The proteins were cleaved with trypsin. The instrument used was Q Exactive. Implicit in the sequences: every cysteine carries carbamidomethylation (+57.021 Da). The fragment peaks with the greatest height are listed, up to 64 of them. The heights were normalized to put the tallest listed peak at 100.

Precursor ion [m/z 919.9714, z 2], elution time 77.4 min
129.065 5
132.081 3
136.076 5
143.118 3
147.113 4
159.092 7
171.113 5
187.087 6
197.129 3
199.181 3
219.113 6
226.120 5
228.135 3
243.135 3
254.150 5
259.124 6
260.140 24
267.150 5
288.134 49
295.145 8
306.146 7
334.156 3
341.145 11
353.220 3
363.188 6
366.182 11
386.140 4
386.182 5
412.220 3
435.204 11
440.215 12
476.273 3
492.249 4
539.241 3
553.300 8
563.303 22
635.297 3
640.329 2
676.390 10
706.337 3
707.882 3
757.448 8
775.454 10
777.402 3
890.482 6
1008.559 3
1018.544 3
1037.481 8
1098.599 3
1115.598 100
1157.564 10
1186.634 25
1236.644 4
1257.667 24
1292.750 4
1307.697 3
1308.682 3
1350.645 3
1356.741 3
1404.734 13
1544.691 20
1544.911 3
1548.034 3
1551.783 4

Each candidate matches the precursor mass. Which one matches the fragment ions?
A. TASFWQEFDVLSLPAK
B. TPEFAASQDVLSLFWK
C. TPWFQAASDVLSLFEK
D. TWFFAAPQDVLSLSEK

D fits best.

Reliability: 99%
Annotated peaks: y1 147.113 | imm W 159.092 | int. FA 219.113 | int. PQ 226.120 | a2 260.140 | int. FF-CO 267.150 | b2 288.134 | int. FF 295.145 | int. WF 334.156 | int. PQD 341.145 | y3 363.188 | int. FFA 366.182 | b3 435.204 | int. PQDV 440.215 | y4 476.273 | int. PQDVL 553.300 | y5 563.303 | b5-H2O 635.297 | int. PQDVLS 640.329 | y6 676.390 | b6-H2O 706.337 | y7-H2O 757.448 | y7 775.454 | y8 890.482 | y9 1018.544 | y10 1115.598 | y11 1186.634 | y12 1257.667 | y13 1404.734